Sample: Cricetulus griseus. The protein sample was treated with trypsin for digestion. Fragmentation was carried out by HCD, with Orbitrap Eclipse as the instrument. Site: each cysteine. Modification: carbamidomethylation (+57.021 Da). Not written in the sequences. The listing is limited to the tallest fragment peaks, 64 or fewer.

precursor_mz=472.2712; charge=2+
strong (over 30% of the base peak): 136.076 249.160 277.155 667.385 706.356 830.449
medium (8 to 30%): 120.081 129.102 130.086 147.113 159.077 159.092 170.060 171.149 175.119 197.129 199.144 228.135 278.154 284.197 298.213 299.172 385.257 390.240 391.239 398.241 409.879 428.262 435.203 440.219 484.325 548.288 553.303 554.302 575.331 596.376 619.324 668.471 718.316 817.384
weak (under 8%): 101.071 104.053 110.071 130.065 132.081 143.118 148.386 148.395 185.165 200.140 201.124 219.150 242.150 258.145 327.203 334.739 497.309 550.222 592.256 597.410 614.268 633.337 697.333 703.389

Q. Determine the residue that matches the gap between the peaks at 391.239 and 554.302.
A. Between the peaks lies a gap of 163.063, matching tyrosine (Y), for which the residue mass is 163.063.

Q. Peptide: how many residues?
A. 7 residues in total.

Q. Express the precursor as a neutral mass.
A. By the relation M = (m/z − 1.00728) × 2, M is 942.528 Da.

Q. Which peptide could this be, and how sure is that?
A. IYLYLMK
Match confidence: 0.99

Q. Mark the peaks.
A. 104.053 -> Imm-M, 129.102 -> y1-H2O, 130.086 -> y1-NH3, 136.076 -> Imm-Y, 147.113 -> y1, 249.160 -> a2, 277.155 -> b2, 278.154 -> y2, 390.240 -> b3, 391.239 -> y3, 440.219 -> internal-YLY, 553.303 -> b4, 554.302 -> y4, 667.385 -> y5, 830.449 -> y6